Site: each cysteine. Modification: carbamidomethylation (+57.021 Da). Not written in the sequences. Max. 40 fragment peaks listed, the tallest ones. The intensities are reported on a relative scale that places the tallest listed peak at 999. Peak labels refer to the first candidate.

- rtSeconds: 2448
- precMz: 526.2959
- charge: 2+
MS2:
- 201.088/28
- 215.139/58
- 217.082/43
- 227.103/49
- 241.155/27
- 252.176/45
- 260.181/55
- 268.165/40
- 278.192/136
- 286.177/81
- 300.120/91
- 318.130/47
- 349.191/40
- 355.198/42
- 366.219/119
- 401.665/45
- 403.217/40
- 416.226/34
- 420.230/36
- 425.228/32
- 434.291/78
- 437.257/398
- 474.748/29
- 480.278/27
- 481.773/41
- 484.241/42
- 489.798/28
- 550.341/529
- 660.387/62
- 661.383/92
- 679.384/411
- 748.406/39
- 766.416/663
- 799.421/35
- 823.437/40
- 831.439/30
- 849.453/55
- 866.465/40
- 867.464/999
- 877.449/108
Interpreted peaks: y2 +AR(+6) 252.18; y3 +N 366.22; y4 +A 437.26; y5 +L 550.34; y6 +E 679.38; y7 +S 766.42; y8 +T 867.46; b3 +ALT 286.18; y3-NH3 349.19; y4-NH3 420.23; y7-H2O 748.41; y8-H2O 849.45; y8-H2O 2+ 425.23; y9-H2O 2+ 481.77; b3-H2O 268.17; b4-H2O 355.20; b5-H2O 484.24; internal-LT 215.14; internal-SE 217.08; internal-TSE-H2O 300.12; internal-TSE 318.13
Interpretation: ALTSELANAR(+6) (0.99)
PTMs: a heavy SILAC label on R10 | Formula: C37[13C]6H76N14O16 | Precursor error: +0.7 ppm | Share of listed intensity explained: 80% | Bonds covered: 7 of 9 | From protein: Moesin (MSN, P26038) | Neutral mass: 1050.577 Da

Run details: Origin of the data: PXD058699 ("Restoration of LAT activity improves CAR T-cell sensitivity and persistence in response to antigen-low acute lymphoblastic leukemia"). Sampled organism(s): Homo sapiens. The sample: strain: Jurkat (CD22BBz CAR clone) co-incubated with NALM6; material: cells; time: 15 min co-incubation; extract: phosphopeptides (TiO2 and Fe-NTA enrichment); fraction: high pH fraction 6. Digestion was done with trypsin. Fragment spectra were generated by HCD and measured on Q Exactive HF-X.